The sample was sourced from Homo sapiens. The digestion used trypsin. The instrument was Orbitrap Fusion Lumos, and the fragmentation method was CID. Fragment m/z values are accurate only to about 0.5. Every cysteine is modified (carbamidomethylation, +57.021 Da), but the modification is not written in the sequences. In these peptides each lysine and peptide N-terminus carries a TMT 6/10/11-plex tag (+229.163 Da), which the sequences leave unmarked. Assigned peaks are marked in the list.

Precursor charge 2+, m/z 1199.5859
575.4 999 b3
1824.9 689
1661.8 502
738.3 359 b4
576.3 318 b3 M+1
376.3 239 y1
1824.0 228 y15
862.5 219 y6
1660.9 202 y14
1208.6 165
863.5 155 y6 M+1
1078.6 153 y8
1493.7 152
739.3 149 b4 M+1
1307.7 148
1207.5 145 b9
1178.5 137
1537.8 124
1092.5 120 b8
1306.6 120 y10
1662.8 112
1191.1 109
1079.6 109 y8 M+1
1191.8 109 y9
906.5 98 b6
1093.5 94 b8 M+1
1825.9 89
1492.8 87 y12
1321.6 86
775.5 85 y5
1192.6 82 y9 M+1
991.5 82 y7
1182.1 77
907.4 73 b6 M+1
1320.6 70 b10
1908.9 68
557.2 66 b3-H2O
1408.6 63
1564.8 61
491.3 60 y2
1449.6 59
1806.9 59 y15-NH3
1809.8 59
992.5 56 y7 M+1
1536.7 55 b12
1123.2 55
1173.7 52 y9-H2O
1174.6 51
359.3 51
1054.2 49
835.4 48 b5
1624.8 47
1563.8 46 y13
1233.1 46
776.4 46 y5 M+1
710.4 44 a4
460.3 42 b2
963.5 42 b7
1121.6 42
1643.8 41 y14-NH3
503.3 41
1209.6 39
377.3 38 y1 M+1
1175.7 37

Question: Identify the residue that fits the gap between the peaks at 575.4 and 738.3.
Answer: The separation is 162.9, consistent with tyrosine (Y) at residue mass 163.1.

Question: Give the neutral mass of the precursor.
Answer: 2397.157 Da, i.e. (m/z − 1.00728) × 2.

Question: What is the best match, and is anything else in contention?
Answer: ETDYPAGEDLSESGQVDK
Probability: 99%

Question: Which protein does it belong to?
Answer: C-Jun-amino-terminal kinase-interacting protein 4 (SPAG9, O60271), residues 803 to 820.

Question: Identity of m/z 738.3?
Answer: m/z 738.3, ion b4, the first 4 residues (ETDY), charge 1+.